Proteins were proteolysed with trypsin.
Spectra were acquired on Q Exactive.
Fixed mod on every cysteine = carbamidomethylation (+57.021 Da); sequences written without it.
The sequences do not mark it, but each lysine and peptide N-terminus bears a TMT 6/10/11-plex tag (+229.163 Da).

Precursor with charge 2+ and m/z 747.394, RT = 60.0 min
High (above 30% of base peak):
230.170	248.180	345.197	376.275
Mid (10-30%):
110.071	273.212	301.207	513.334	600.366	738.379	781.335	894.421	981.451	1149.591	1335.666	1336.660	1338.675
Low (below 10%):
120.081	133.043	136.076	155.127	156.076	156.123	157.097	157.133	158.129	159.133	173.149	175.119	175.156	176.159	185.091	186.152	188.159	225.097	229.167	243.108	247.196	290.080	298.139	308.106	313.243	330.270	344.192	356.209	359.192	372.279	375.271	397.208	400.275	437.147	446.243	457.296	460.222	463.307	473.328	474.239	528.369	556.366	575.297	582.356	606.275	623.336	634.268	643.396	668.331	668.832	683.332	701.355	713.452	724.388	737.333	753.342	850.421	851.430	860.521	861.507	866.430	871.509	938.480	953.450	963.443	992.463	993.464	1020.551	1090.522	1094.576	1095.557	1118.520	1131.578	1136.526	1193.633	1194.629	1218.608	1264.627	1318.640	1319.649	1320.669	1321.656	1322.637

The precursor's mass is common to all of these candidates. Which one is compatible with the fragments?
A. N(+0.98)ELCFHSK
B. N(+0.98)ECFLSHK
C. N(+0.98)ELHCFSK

B, that is, N(+0.98)ECFLSHK.

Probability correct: 0.99
Explained peaks:
ion	m/z
intact tag	230.17
b1	345.20
y1	376.28
y7	1149.59
y3	600.37
y2	513.33
immonium H	110.07
prec-H2O^2+	738.38
b4	781.34
b5	894.42
b6	981.45
b2	474.24
a4	753.34
y4	713.45
b3	634.27
y6	1020.55
b7	1118.52
a5	866.43
y5	860.52
y7-H2O	1131.58
a3	606.28
a2	446.24
a7	1090.52
b6-H2O	963.44
SH internal	225.10
immonium F	120.08
EC internal	290.08
immonium C(cam)	133.04
y3-H2O	582.36
ECF internal	437.15
CF internal	308.11
y7^2+	575.30